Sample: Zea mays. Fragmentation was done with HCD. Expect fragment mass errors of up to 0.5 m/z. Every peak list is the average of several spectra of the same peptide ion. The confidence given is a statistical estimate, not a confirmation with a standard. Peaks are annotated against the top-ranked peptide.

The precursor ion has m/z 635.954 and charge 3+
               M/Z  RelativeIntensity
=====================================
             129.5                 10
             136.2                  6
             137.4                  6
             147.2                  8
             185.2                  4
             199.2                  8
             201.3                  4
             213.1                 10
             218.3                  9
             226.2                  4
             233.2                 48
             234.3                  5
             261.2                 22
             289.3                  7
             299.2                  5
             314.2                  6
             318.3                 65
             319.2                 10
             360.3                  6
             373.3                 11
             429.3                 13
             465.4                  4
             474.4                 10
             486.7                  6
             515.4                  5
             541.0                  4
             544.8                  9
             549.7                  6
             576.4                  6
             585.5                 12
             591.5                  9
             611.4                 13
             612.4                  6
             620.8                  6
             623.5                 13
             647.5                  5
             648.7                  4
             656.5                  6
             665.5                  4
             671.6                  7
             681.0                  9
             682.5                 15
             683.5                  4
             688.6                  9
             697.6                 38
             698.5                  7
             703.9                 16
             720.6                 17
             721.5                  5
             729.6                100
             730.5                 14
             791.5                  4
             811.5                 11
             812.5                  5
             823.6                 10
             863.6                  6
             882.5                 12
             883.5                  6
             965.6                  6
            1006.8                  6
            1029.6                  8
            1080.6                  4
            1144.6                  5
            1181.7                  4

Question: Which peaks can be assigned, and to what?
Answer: y1 +K = 147.2, y2 +A = 218.3, y3 +A = 289.3, y4 +A = 360.3, y5 +N = 474.4, y6 +H = 611.4, y7 +A = 682.5, y8 +E = 811.5, y9 +A = 882.5, y10 +M[Oxidation] = 1029.6, y10++ = 515.4, y11 +D = 1144.6, y12++ +T = 623.5, y13++ +D = 681.0, y14++ +P = 729.6, y16++ +GM = 823.6, b2 +LF = 261.2, b3 +G = 318.3, y2-NH3 = 201.3, y7-NH3 = 665.5, y14-H2O++ = 720.6, a2 = 233.2, y6 isotope = 612.4, y7 isotope = 683.5, y8 isotope = 812.5, y9 isotope = 883.5

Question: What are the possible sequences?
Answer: LFGMPDTDM[Oxidation]AEAHNAAAK (0.99)

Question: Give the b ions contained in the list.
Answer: b2 and b3.